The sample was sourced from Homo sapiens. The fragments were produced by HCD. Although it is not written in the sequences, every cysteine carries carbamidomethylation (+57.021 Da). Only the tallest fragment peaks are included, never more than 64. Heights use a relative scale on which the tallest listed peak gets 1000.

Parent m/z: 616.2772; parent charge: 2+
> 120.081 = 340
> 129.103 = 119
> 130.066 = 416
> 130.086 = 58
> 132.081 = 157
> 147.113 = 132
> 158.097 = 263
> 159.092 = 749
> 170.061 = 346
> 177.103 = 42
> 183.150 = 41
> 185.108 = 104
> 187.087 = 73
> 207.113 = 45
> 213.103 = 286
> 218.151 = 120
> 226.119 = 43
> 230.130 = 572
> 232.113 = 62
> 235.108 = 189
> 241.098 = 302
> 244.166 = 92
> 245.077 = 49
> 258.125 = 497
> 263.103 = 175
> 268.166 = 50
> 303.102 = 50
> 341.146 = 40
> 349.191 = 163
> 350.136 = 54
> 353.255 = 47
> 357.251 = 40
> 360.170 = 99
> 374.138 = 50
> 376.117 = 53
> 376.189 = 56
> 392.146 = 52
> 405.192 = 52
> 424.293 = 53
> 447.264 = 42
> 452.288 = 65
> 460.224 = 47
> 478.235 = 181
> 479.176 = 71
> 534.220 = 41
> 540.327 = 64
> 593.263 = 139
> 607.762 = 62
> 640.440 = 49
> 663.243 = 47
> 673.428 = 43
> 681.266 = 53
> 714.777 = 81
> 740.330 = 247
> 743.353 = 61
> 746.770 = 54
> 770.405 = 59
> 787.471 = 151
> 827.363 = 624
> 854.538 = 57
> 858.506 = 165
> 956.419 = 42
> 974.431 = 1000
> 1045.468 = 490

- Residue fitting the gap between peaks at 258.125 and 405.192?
  The difference is 147.067, which corresponds to phenylalanine (F), residue mass 147.068.

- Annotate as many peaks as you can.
  147.113 [y1 +K]; 218.151 [y2 +A]; 349.191 [y3 +M]; 478.235 [y4 +E]; 593.263 [y5 +D]; 740.330 [y6 +F]; 827.363 [y7 +S]; 974.431 [y8 +F]; 1045.468 [y9 +A]; 258.125 [b2 +WA]; 405.192 [b3 +F]; 129.103 [y1-18]; 130.086 [y1-17]; 460.224 [y4-18]; 956.419 [y8-18]; 230.130 [a2]; 607.762 [parent-17(2+)]; 207.113 [internal-FS-28]; 235.108 [internal-FS]; 245.077 [internal-DE]; 263.103 [internal-FD]; 350.136 [internal-SFD]; 374.138 [internal-FDE-18]; 376.117 [internal-DEM]; 392.146 [internal-FDE]; 479.176 [internal-SFDE]; 120.081 [F immonium]; 159.092 [W immonium]

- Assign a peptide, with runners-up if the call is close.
  WAFSFDEMAK
Chance of being right: 0.99

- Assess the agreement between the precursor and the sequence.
  theoretical_mz=616.2762; error=+1.5 ppm.

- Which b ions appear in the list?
  b2 and b3.

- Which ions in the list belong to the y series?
  y1, y2, y3, y4, y5, y6, y7, y8 and y9.

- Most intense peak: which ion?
  The identity of the m/z 974.431 peak is y8: the last 8 residues (FSFDEMAK), charge 1+.